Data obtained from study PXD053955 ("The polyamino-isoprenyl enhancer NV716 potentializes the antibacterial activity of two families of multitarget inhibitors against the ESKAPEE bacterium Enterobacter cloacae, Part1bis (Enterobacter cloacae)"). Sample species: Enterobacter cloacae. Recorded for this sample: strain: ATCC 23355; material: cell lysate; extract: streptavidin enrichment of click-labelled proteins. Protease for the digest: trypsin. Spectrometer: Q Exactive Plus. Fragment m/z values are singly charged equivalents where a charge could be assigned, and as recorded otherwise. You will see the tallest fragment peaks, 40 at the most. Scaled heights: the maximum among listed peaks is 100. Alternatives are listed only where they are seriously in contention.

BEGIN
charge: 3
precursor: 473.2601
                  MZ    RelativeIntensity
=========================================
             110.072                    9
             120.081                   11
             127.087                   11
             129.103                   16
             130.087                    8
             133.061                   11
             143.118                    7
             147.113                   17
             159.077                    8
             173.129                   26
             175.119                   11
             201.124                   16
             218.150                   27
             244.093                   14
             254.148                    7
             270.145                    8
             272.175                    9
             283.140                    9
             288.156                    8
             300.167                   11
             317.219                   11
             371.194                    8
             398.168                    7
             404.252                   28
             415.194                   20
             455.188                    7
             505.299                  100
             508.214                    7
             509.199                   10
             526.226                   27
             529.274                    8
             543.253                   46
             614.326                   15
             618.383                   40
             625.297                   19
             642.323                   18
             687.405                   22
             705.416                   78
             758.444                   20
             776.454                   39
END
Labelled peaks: y1-H2O = 129.103 | y1-NH3 = 130.087 | y1 = 147.113 | int AS = 159.077 | y2-NH3 = 201.124 | y2 = 218.150 | b2 = 244.093 | int TSV-H2O = 270.145 | int QK[Carbamyl]-CO = 272.175 | int TSV = 288.156 | int QK[Carbamyl] = 300.167 | y3 = 317.219 | b3-NH3 = 398.168 | y4 = 404.252 | b3 = 415.194 | b4-NH3 = 455.188 | y5 = 505.299 | b5-NH3 = 526.226 | b5 = 543.253 | a6 = 614.326 | y6 = 618.383 | b6-NH3 = 625.297 | b6 = 642.323 | y7-H2O = 687.405 | y7 = 705.416 | y8-H2O = 758.444 | y8 = 776.454
Peptide call: DQK[Carbamyl]GAVASLTSVAK (90%)
Modifications: carbamylation on K3
Chemical formula: C59H104N18O22
Monoisotopic mass: 1416.7573 Da
Intensity explained: 83%
Backbone bonds with an ion: 11 of 13